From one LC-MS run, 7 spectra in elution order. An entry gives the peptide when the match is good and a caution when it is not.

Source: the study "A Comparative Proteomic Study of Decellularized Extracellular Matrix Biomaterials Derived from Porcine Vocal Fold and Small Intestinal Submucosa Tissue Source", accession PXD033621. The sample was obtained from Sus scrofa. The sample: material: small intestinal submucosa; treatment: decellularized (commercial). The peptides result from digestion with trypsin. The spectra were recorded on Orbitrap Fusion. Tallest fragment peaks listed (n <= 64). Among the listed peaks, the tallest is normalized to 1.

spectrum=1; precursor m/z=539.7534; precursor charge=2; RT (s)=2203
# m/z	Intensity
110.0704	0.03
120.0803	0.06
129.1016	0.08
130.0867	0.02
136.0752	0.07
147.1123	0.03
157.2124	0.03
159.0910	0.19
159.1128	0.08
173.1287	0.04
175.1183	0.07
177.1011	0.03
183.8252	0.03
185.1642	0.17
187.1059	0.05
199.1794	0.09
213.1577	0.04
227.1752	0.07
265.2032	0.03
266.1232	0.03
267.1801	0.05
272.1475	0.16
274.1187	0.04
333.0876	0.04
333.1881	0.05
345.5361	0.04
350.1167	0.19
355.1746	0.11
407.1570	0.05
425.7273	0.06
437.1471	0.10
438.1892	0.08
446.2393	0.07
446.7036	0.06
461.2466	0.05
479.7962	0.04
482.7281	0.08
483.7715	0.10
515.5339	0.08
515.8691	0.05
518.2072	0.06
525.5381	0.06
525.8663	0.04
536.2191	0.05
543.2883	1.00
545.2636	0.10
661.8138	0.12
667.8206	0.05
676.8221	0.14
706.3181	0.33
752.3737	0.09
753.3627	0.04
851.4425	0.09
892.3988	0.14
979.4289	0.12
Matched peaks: {"y1 +R": 175.1183, "y4 +PSS": 446.2393, "y5 +P": 543.2883, "y5 2+": 272.1475, "y6 +M(+31.99)": 706.3181, "y7 +W": 892.3988, "y7 2+": 446.7036, "y8 +S": 979.4289, "b2 +VS": 187.1059, "b4 +WM(+31.99)": 536.2191, "y7-NH3 2+": 438.1892, "b3-H2O": 355.1746, "b4-H2O": 518.2072, "a2": 159.1128, "int(SW)": 274.1187, "int(WM(+31.99))": 350.1167, "int(SWM(+31.99))": 437.1471, "immonium W": 159.0910}
Peptide: VSWM(+31.99)PPSSR
Assignment confidence: 90%
Alternative assignments: -
Mods: dioxidation on M4
Theoretical neutral mass: 1077.4913 Da

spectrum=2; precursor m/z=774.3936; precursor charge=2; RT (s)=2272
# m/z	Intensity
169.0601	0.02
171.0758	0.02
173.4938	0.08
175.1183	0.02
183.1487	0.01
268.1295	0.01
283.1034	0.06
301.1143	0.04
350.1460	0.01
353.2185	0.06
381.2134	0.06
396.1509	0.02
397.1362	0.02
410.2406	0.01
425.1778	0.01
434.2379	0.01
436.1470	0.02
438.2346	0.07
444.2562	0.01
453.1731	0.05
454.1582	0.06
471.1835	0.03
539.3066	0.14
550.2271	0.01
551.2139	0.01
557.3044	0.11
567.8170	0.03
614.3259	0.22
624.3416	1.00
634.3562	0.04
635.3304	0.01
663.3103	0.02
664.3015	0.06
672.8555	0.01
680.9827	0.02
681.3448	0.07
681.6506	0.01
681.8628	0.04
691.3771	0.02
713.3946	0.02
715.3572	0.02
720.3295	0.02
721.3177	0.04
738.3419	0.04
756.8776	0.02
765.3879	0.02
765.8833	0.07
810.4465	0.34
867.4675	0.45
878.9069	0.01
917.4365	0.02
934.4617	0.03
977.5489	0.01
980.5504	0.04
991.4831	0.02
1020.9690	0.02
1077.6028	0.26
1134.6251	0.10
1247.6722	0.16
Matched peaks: {"y1 +R": 175.1183, "y4 +P(+15.99)GV": 444.2562, "y5 +P(+15.99)": 557.3044, "y6 +G": 614.3259, "y7 +V": 713.3946, "y8 +P": 810.4465, "y9 +G": 867.4675, "y9 2+": 434.2379, "y10 +L": 980.5504, "y11 +P": 1077.6028, "y11 2+": 539.3066, "y12 +G": 1134.6251, "y12 2+": 567.8170, "y13 +P(+15.99)": 1247.6722, "y13 2+": 624.3416, "b3 +EGN": 301.1143, "b5 +P(+15.99)G": 471.1835, "b8 +PLG": 738.3419, "b10 +PV": 934.4617, "b11 +G": 991.4831, "y14-NH3 2+": 672.8555, "b2-H2O": 169.0601, "b3-H2O": 283.1034, "b4-H2O": 396.1509, "b4-NH3": 397.1362, "b5-H2O": 453.1731, "b5-NH3": 454.1582, "b6-H2O": 550.2271, "b6-NH3": 551.2139, "b7-H2O": 663.3103, "b8-H2O": 720.3295, "b8-NH3": 721.3177, "b10-NH3": 917.4365, "p-H2O 2+": 765.3879, "p-NH3 2+": 765.8833, "int(P(+15.99)G)": 171.0758, "int(P(+15.99)GP)": 268.1295, "int(P(+15.99)GPL)": 381.2134, "int(P(+15.99)GPLG)": 438.2346}
Peptide: EGNP(+15.99)GPLGPVGP(+15.99)P(+15.99)GVR
Assignment confidence: 75%
Alternative assignments: -

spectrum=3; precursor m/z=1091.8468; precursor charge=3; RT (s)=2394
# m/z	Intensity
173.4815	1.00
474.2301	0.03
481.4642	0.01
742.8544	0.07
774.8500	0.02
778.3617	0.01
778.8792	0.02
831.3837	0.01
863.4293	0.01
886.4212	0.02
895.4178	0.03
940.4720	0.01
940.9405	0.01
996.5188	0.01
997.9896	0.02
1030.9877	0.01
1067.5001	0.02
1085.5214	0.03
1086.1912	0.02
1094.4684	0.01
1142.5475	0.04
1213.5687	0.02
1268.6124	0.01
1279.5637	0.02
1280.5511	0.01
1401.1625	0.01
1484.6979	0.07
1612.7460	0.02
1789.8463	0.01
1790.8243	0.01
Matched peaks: no assignments
Peptide: no peptide assigned

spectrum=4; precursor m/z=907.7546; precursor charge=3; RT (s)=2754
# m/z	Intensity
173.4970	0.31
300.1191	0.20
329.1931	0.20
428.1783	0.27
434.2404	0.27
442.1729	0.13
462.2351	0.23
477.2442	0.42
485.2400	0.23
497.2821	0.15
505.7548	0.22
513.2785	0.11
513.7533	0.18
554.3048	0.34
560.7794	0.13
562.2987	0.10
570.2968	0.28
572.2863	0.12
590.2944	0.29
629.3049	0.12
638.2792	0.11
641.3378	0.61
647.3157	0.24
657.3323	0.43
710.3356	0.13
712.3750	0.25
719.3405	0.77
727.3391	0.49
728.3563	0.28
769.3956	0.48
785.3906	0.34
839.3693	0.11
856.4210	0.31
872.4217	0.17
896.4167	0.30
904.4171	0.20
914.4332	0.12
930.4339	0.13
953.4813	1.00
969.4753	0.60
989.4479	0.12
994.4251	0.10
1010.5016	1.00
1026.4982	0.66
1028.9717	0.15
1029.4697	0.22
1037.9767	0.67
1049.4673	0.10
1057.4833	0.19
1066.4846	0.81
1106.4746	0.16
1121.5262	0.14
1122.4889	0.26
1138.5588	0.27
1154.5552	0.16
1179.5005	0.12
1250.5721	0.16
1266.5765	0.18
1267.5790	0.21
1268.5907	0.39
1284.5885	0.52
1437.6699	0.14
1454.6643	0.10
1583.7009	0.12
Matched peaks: {"y3 +GPR": 329.1931, "y5 +PA": 497.2821, "y6 +G": 554.3048, "y7 +S": 641.3378, "y8 +A": 712.3750, "y9 +G": 769.3956, "y10 +S": 856.4210, "y11 +P": 953.4813, "y11 2+": 477.2442, "y12 +G": 1010.5016, "y12 2+": 505.7548, "y13 +Q": 1138.5588, "y16 +P(+15.99)GE": 1437.6699, "y16 2+": 719.3405, "y20 2+": 904.4171, "y22 2+ +P(+15.99)G": 989.4479, "y23 2+ +P": 1037.9767, "y24 2+ +G": 1066.4846, "b5": 462.2351, "b6 +Q": 590.2944, "b7 +G": 647.3157, "b10 +PP(+15.99)G": 914.4332, "b14": 1284.5885, "b16 +P(+15.99)G": 1454.6643, "b17 +E": 1583.7009, "y13-NH3": 1121.5262, "y13-H2O 2+": 560.7794, "y14-NH3": 1250.5721, "y16-H2O 2+": 710.3356, "y23-H2O 2+": 1028.9717, "y23-NH3 2+": 1029.4697, "y24-H2O 2+": 1057.4833, "b6-H2O": 572.2863, "b7-H2O": 629.3049, "b8-NH3": 727.3391, "b14-H2O": 1266.5765, "a5": 434.2404, "a6": 562.2987, "int(P(+15.99)GE)": 300.1191, "int(P(+15.99)GEQ)": 428.1783, "b14-H2O iso1": 1267.5790}
Peptide: GFSGLQGPP(+15.99)GP(+15.99)P(+15.99)GSP(+15.99)GEQGPSGASGPAGPR
Assignment confidence: 65%
Alternative assignments: GFSGLQGP(+15.99)P(+15.99)GPP(+15.99)GSP(+15.99)GEQGPSGASGPAGPR, 5%

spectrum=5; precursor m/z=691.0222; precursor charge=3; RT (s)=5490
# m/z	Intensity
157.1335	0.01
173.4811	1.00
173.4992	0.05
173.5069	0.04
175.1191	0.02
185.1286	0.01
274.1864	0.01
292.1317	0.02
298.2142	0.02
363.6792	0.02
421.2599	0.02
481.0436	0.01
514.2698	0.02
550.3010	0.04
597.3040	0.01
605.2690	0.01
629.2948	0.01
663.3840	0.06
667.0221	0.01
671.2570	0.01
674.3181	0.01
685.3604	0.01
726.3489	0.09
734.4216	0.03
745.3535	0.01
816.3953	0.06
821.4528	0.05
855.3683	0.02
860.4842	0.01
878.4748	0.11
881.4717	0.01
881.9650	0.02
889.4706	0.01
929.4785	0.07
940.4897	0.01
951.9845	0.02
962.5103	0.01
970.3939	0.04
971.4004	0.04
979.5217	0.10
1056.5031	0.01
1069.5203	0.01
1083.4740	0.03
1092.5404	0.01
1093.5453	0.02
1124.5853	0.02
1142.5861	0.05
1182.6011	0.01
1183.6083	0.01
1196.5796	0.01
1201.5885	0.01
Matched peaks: {"y1 +R": 175.1191, "y2 +V": 274.1864, "y3 +F": 421.2599, "y4 +E": 550.3010, "y5 +L": 663.3840, "y6 +A": 734.4216, "y7 +S": 821.4528, "y8 +G": 878.4748, "y9 +T": 979.5217, "y10 +Y": 1142.5861, "y18 2+": 962.5103, "b6": 674.3181, "b7 +A": 745.3535, "b8 +A": 816.3953, "b9 +L": 929.4785, "b10 +Y": 1092.5404, "b11 2+ +T": 597.3040, "y10-H2O": 1124.5853, "b10 iso1": 1093.5453}
Peptide: M(+15.99)KP(+15.99)LDGAALYTGSALEFVR
Assignment confidence: 65%
Alternative assignments: -

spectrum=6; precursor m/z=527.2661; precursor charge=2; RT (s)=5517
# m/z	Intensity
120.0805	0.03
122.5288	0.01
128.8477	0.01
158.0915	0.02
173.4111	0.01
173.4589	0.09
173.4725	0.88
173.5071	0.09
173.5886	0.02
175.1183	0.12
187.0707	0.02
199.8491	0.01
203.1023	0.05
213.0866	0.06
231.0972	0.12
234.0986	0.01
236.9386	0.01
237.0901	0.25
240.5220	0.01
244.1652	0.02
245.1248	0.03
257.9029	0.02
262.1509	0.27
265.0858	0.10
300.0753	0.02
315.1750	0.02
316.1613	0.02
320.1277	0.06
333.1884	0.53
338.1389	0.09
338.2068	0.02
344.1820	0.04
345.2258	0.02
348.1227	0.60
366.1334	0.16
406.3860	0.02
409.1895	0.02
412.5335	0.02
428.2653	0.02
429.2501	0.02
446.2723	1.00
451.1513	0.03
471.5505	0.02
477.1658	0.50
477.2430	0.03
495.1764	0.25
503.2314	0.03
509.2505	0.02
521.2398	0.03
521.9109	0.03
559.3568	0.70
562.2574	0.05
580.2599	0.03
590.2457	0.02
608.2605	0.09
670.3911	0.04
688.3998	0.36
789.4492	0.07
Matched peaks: {"y1 +R": 175.1183, "y2 +S": 262.1509, "y3 +A": 333.1884, "y4 +L": 446.2723, "y5 +I": 559.3568, "y6 +E": 688.3998, "y7 +T": 789.4492, "b2 +C(+47.98)L": 265.0858, "b3 +T": 366.1334, "b4 +E": 495.1764, "b5 +I": 608.2605, "y1-NH3": 158.0915, "y2-NH3": 245.1248, "y3-H2O": 315.1750, "y3-NH3": 316.1613, "y4-H2O": 428.2653, "y4-NH3": 429.2501, "y6-H2O": 670.3911, "b3-H2O": 348.1227, "b4-H2O": 477.1658, "b5-H2O": 590.2457, "a2": 237.0901, "a3": 338.1389, "int(TE-CO)": 203.1023, "int(TE-H2O)": 213.0866, "int(TE)": 231.0972, "int(LTE)": 344.1820}
Peptide: C(+47.98)LTEILASR
Assignment confidence: 80%
Alternative assignments: -

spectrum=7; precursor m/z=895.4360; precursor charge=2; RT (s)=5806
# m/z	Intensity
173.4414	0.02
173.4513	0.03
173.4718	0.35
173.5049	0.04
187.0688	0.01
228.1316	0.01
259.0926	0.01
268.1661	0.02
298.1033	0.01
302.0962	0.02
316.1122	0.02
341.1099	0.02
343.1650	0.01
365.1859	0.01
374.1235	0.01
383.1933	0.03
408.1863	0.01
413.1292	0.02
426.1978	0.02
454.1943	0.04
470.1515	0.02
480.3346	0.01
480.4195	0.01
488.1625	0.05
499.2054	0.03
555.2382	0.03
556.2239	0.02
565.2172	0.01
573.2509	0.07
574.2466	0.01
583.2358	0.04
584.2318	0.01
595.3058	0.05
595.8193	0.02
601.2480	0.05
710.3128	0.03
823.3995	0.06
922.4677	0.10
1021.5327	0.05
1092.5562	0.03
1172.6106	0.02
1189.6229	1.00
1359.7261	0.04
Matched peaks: {"y6": 710.3128, "y7 +I": 823.3995, "y8 +V": 922.4677, "y9 +V": 1021.5327, "y10 +A": 1092.5562, "y11 +P": 1189.6229, "y11 2+": 595.3058, "y13 +GI": 1359.7261, "b3 +GDE": 302.0962, "b5 +EG": 488.1625, "b6 +I": 601.2480, "y11-NH3": 1172.6106, "b4-H2O": 413.1292, "b5-H2O": 470.1515, "b6-H2O": 583.2358, "a6": 573.2509, "int(EE)": 259.0926, "int(GIP)": 268.1661, "int(EEG-H2O)": 298.1033, "int(EEG)": 316.1122}
Peptide: GDEEGIPAVVIDM(+31.99)SGLR
Assignment confidence: 85%
Alternative assignments: -
Mods: dioxidation on M13
Theoretical neutral mass: 1788.8564 Da